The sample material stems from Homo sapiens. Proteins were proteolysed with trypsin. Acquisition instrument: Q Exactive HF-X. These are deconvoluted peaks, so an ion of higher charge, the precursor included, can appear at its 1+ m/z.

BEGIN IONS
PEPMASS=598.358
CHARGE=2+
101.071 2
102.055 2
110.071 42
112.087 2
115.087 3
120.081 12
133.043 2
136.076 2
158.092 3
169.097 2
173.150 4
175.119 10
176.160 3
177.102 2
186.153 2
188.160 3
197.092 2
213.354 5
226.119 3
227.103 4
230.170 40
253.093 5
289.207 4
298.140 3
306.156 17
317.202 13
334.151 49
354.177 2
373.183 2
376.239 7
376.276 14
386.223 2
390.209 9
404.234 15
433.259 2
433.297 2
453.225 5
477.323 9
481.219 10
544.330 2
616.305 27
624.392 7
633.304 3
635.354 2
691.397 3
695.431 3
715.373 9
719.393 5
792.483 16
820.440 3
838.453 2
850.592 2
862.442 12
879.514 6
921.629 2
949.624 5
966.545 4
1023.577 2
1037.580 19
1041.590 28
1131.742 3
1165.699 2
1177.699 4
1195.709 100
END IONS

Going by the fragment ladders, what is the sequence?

In neutral form, the 2+ precursor at m/z 598.358 has a mass of 1194.701 Da.

y ladder as read from the C-terminus, with water plus a proton (19.018) as the base:
y1 376.276: +357.258 = K(+229.16)
y2 477.323: +101.047 = T
y3 624.392: +147.069 = F
y4 695.431: +71.039 = A
y5 792.483: +97.052 = P
y6 879.514: +87.031 = S
Last y ion to MH+: 316.19 = S with the terminal +229.16

For the b series, read from the N-terminus and start from a proton (1.007):
b1 317.202: +316.195 = S with the terminal +229.16
b2 404.234: +87.032 = S
b? 719.393: +315.159 = a gap, not read here
b? 820.440: +101.047 = T
Going from the last b ion to the whole peptide (MH+ minus water): 357.26 = K(+229.16)

The peptide matched here is (+229.16)-SSPAFTK(+229.16); its mass is calculated as 1194.701 Da.

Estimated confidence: very high
Matched peaks:
imm F 120.081
cleaved tag 230.170
a1 289.207
b1 317.202
a2 376.239
y1 376.276
b2-18 386.223
b2 404.234
y2 477.323
y3 624.392
a5 691.397
y4 695.431
b5 719.393
y5 792.483
b6 820.440
y6 879.514
p 1195.709